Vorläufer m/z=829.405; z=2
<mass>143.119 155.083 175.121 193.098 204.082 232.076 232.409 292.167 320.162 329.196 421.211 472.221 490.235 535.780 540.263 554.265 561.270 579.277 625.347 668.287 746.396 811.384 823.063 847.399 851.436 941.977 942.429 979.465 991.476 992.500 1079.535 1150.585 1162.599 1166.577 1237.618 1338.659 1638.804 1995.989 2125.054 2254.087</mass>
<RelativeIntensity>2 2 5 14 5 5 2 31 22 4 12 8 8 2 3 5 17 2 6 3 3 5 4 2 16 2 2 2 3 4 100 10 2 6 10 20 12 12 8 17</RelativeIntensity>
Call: (cam)-YVTSAPMPEPQAPGR - leaning, 70%; none of these - doubtful, 30%
Neutral mass: 1656.795 Da
Ion assignments:
175.121,y1 +R
329.196,y3 +PG
625.347,y6 +PQA
851.436,y8 +PE
1079.535,y10 +PM
540.263,y10^2
1150.585,y11 +A
1237.618,y12 +S
1338.659,y13 +T
320.162,b2 +(cam)-YV
421.211,b3 +T
579.277,b5 +SA
490.235,b4-H2O
561.270,b5-H2O
193.098,a1
292.167,a2
155.083,PG internal

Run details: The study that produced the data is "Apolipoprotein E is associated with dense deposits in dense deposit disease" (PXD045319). Sample source (organism): Homo sapiens. Experimental condition: material: laser-microdissected glomeruli (FFPE kidney biopsy); clinical group: dense deposit disease. Protein cleavage by trypsin.